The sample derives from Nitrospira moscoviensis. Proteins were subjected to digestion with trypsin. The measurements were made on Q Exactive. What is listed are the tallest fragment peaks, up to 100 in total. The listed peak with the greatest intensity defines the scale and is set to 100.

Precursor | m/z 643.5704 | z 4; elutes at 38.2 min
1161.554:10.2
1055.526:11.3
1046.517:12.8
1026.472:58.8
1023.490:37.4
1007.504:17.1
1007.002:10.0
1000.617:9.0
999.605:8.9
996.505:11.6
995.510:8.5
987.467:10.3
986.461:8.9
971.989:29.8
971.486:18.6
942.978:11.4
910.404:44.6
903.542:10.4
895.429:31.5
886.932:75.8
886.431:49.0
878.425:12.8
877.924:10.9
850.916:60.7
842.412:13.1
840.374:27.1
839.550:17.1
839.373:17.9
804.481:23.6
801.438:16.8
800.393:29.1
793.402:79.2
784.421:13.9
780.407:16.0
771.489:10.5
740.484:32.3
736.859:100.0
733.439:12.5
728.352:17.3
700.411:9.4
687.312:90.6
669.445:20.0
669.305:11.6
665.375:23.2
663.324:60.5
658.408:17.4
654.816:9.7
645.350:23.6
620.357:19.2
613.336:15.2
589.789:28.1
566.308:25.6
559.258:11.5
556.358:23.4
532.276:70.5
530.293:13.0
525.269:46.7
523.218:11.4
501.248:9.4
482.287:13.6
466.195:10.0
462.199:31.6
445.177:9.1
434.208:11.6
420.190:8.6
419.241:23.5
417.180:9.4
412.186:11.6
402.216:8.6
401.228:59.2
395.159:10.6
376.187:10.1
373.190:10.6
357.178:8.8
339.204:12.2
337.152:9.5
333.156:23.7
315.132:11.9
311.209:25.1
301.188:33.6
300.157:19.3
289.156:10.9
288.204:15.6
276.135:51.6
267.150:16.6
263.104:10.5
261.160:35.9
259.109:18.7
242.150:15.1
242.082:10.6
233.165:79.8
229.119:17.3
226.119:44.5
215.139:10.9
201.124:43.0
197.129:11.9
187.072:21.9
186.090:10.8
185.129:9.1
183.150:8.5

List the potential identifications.
  FQGEPAGLADIFFDFDRYH[Carbamidomethyl]IR, probability 90%

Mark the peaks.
[(736.859, "y10 2+"), (687.312, "b7"), (233.165, "int IF-CO"), (793.402, "y11 2+"), (886.932, "y13 2+ M+1"), (532.276, "y7 2+"), (850.916, "y12 2+"), (663.324, "y9 2+"), (401.228, "y5 2+"), (276.135, "b2"), (886.431, "y13 2+"), (525.269, "int PAGLAD"), (226.119, "int PAG"), (201.124, "int DI-CO"), (261.160, "int IF"), (462.199, "b4"), (971.989, "y15 2+ M+1"), (800.393, "b8"), (589.789, "y8 2+"), (333.156, "b3"), (645.350, "y4"), (187.072, "int GE"), (300.157, "int LAD"), (259.109, "b2-NH3"), (971.486, "y15 2+"), (229.119, "int DI"), (728.352, "y10-NH3 2+"), (1007.504, "y16 2+ M+1"), (288.204, "y2"), (242.150, "int AGL"), (784.421, "y5-NH3"), (482.287, "y3"), (842.412, "y12-NH3 2+"), (878.425, "y13-NH3 2+ M+1"), (1046.517, "y7-NH3"), (339.204, "int PAGL"), (315.132, "int QGE"), (669.305, "b7-H2O"), (412.186, "int QGEP"), (559.258, "b5"), (942.978, "y14 2+"), (1055.526, "y17 2+"), (877.924, "y13-NH3 2+"), (186.090, "int QG"), (263.104, "int FD"), (987.467, "b10 M+1"), (1161.554, "y8-NH3"), (376.187, "int DIF"), (1007.002, "y16 2+"), (654.816, "y9-NH3 2+"), (445.177, "b4-NH3"), (185.129, "int LA"), (986.461, "b10"), (357.178, "int GLAD")]

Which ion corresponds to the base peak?
m/z 736.859 is identified as y10 2+, representing the last 10 residues (FFDFDRYHIR), charge 2+.

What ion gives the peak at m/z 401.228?
Assignment for m/z 401.228: y5 2+, i.e. the last 5 residues (RYHIR), charge 2+.

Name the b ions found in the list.
b2, b3, b4, b5, b7, b8 and b10.

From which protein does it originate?
Peptidoglycan-associated lipoprotein (pal, A0A0K2GHI1), residues 120 to 140.